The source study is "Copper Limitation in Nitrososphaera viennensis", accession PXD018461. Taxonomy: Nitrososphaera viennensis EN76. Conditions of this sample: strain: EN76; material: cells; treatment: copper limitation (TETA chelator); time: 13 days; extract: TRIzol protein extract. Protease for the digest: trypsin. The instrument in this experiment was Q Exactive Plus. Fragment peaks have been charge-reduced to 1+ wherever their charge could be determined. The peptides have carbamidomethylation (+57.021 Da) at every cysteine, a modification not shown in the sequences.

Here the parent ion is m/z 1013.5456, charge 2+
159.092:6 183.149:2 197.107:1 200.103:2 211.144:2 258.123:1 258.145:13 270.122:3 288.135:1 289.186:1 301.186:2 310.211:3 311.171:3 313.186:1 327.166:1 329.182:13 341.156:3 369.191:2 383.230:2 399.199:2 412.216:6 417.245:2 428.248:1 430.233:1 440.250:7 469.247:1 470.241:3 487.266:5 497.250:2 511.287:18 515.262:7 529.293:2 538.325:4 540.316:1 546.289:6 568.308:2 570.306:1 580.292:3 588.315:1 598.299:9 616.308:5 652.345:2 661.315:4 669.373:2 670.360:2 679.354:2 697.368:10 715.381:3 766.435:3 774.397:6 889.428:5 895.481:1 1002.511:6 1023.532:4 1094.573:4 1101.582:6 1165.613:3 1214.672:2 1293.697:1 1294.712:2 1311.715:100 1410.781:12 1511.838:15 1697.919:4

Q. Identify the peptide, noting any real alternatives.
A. SGLAWTVPIVLDLDEQAAK (0.99)

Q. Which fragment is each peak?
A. 159.09 imm(W); 183.15 internal PI-CO; 200.10 internal QA; 211.14 internal PI; 258.12 internal AW; 258.15 b3; 270.12 internal WT-H2O; 288.14 internal WT; 289.19 y3; 301.19 a4; 310.21 internal VPI; 311.17 b4-H2O; 329.18 b4; 417.25 y4; 487.27 a5; 497.25 b5-H2O; 515.26 b5; 538.33 internal PIVLD; 546.29 y5; 588.32 a6; 598.30 b6-H2O; 616.31 b6; 661.32 y6; 697.37 b7-H2O; 715.38 b7; 774.40 y7; 889.43 y8; 1002.51 y9; 1101.58 y10; 1214.67 y11; 1293.70 y12-H2O; 1311.72 y12; 1410.78 y13; 1511.84 y14; 1697.92 y15

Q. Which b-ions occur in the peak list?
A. b3, b4, b5, b6 and b7.